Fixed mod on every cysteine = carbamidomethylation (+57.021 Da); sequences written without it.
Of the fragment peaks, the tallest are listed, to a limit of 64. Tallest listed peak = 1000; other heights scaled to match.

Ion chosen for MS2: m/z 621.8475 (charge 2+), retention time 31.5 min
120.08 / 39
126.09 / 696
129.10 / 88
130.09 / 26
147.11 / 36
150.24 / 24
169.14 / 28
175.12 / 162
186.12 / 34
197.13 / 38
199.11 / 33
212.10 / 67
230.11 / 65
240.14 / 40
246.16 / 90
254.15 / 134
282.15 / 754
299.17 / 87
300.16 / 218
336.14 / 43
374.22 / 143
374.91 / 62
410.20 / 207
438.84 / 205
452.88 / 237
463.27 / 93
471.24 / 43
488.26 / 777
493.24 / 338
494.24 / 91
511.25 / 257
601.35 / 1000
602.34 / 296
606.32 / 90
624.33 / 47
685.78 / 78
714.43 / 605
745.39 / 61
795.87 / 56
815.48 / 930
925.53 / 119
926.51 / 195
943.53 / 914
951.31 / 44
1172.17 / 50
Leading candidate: (+42.01)-EKQTLLNQAR [firm]
Modifications: acetylation on the N-terminus | Calculated monoisotopic mass: 1241.6728 Da | Backbone bonds with an ion: 8 of 9 | Protein match: PWWP domain-containing DNA repair factor 3A (PWWP3A, Q2TAK8) | Location: 469-478 | Order not shown by the fragments: E1-K2
Labelled peaks: 175.12 [y1]; 212.10 [internal-QT-H2O]; 230.11 [internal-QT]; 246.16 [y2]; 282.15 [b2-H2O]; 300.16 [b2]; 374.22 [y3]; 410.20 [b3-H2O]; 463.27 [y8-H2O^2]; 471.24 [y4-NH3]; 488.26 [y4]; 511.25 [b4-H2O]; 601.35 [y5]; 714.43 [y6]; 815.48 [y7]; 925.53 [y8-H2O]; 926.51 [y8-NH3]; 943.53 [y8]

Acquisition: Sample species: Homo sapiens. The proteins were cleaved with trypsin. Ions fragmented via HCD.